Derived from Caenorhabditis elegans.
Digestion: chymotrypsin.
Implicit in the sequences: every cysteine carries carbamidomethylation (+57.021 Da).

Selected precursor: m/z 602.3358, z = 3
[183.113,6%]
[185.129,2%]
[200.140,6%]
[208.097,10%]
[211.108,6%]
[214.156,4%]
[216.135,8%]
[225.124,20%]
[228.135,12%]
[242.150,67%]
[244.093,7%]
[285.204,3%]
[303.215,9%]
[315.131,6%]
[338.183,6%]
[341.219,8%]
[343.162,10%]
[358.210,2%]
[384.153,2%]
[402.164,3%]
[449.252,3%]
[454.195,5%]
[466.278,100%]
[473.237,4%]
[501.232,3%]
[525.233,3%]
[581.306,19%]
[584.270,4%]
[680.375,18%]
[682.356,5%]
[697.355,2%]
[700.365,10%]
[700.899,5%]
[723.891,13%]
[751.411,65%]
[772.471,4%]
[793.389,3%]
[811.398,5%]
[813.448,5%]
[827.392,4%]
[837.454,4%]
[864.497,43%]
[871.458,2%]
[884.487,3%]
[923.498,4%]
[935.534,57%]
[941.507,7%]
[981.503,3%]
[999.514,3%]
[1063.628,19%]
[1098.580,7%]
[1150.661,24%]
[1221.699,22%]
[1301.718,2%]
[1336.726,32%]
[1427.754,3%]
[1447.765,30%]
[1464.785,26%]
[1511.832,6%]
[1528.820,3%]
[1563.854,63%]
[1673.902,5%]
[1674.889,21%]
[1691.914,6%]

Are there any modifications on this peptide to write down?
Modifications to report: none.

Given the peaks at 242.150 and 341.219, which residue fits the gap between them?
A difference of 99.069 is observed; it matches valine (V), residue mass 99.068.

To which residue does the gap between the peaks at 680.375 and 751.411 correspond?
Difference 71.036, in line with alanine (A) (residue mass 71.037).

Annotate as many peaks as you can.
338.183	y2
466.278	y3
581.306	y4
680.375	y5
751.411	y6
864.497	y7
935.534	y8
1063.628	y9
1150.661	y10
1221.699	y11
1336.726	y12
1464.785	y13
1563.854	y14
1691.914	y15
242.150	b2
341.219	b3
941.507	b9
449.252	y3-NH3
1447.765	y13-NH3
723.891	y13-H2O^2
1673.902	y15-H2O
1674.889	y15-NH3
837.454	y15-H2O^2
225.124	b2-NH3
923.498	b9-H2O
214.156	a2
185.129	internal-AI
200.140	internal-KA
216.135	internal-SK
228.135	internal-QV
244.093	internal-QD
285.204	internal-KR
315.131	internal-QDA
343.162	internal-VQD
358.210	internal-ASKA
402.164	internal-QDAS

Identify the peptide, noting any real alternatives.
LQVQDASKAIAVDKRY
Estimated probability: 99%